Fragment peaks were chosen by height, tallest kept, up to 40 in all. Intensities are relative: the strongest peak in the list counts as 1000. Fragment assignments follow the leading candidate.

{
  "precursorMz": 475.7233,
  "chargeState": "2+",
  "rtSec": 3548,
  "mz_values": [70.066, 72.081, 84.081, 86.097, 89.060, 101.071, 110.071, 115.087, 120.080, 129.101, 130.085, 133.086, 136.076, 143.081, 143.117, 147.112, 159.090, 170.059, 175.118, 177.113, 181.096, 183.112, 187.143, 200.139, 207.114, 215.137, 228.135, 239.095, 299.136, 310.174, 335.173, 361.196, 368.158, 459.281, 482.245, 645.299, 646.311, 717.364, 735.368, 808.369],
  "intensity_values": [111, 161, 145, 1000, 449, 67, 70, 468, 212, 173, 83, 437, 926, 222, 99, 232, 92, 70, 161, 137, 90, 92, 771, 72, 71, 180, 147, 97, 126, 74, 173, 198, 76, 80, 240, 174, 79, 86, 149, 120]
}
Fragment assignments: imm. Y (136.076); a_2 (115.087); y_4 (482.245); y_1 (147.112); b_2 (143.081); imm. F (120.080); y_5 (645.299); y_3 (335.173); y_1-H2O (129.101); imm. K-NH3 (84.081); y_6 (808.369); y_1-NH3 (130.085); YFG internal (368.158)
Assignment: AAYYFGMK
Match confidence: 0.99
Elemental formula: C46H63N9O11S
Precursor error: -5.0 ppm
Matched intensity: 39%
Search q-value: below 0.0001
From protein: Sphingosine-1-phosphate lyase (DPL1, Q05567)
Organism: Saccharomyces cerevisiae

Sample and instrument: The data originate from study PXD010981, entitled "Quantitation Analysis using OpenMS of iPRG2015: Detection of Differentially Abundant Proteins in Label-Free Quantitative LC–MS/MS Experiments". The sample was prepared from Saccharomyces cerevisiae. Experimental condition: strain: S288c (ATCC 204508); material: tryptic digest of whole cells with spiked-in protein digests; spike-in mixture: sample 1. Cleaved with trypsin. Precursors were fragmented using HCD; instrument: Q Exactive.